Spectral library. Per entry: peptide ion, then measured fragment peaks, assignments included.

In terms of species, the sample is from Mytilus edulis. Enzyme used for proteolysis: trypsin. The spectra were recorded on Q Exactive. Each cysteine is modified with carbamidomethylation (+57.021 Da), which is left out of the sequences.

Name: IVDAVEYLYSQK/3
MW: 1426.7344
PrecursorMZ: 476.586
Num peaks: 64
101.071 11 imm Q
102.055 15 imm E
105.066 4
110.071 2
119.049 8
120.081 7
129.102 19 y(1)-18
130.086 6 y(1)-17
136.076 100 imm Y
143.118 5 int AV-28
147.113 14 y(1)
159.076 5 int DA-28
171.113 4 int AV
173.128 3
175.118 4
185.165 17 a(2)
187.071 10 int DA
213.160 10 b(2)
215.102 8 int VD
215.138 2
216.098 8 int SQ
223.107 4
225.042 3
229.117 6 int VE
239.095 5
239.150 4
240.133 6
241.117 2
243.135 2
247.107 2
249.160 15 int YL-28
257.160 11 y(2)-18
258.144 17 y(2)-17
265.118 2 int EY-28
275.171 9 y(2)
277.153 8 int YL
286.139 23 int VDA
293.112 2 int EY
300.154 7 int AVE
309.154 5
328.186 20 b(3)
357.212 4
361.149 4
362.202 32 y(3)
371.230 3 a(4)
385.207 5 int VDAV
388.186 3
392.183 3 int VEY
399.223 21 b(4)
415.182 10 int DAVE
470.297 3 a(5)
490.227 2
498.291 5 b(5)
507.258 7 y(4)-18
514.249 5
517.313 3
525.266 50 y(4)
528.269 5
578.247 4
627.331 2 b(6)
638.349 20 y(5)
801.409 10 y(6)
912.441 2 y(7)-18
930.451 4 y(7)
Estimated probability: 99%

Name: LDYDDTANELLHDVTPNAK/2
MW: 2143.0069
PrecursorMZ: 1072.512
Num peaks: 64
201.122 8 a(2)
212.102 20 int PN
218.149 12 y(2)
229.117 12 b(2)
251.102 13 int DY-28
253.092 8 int HD
279.096 12 int DY
283.139 16 int PNA
314.096 5
315.165 7 y(3)-17
332.191 12 y(3)
366.174 6 int LHD
394.124 15 int DYD
411.230 5 y(4)-18
412.217 16 y(4)-17
429.244 100 y(4)
435.197 6
453.209 6 int HDVT
507.206 7 b(4)
509.151 6 int DYDD
512.280 5 y(5)-18
530.294 29 y(5)
566.291 6
622.235 6 b(5)
629.357 13 y(6)
679.374 7
705.266 6 b(6)-18
744.386 24 y(7)
793.382 5
864.427 5 y(8)-17
881.443 41 y(8)
958.446 5 y(17)^2
958.956 9 y(17)^2 isotope
993.490 9
994.525 32 y(9)
1020.383 5 b(9)-17
1037.396 11 b(9)
1064.004 5 p-17^2
1094.535 5
1107.617 19 y(10)
1150.477 5 b(10)
1209.568 5
1219.629 6 y(11)-17
1236.663 11 y(11)
1350.699 18 y(12)
1400.620 7 b(12)
1401.631 7 b(12) isotope
1421.730 14 y(13)
1422.729 16 y(13) isotope
1515.646 15 b(13)
1516.665 19
1522.773 11 y(14)
1523.797 7
1614.730 9 b(14)
1615.713 14
1616.740 6
1638.825 9
1671.725 5
1672.740 7
1697.756 12 b(15)-18
1698.760 13 b(15)-17
1715.774 14 b(15)
1716.769 16 b(15) isotope
1753.830 8
Estimated probability: 99%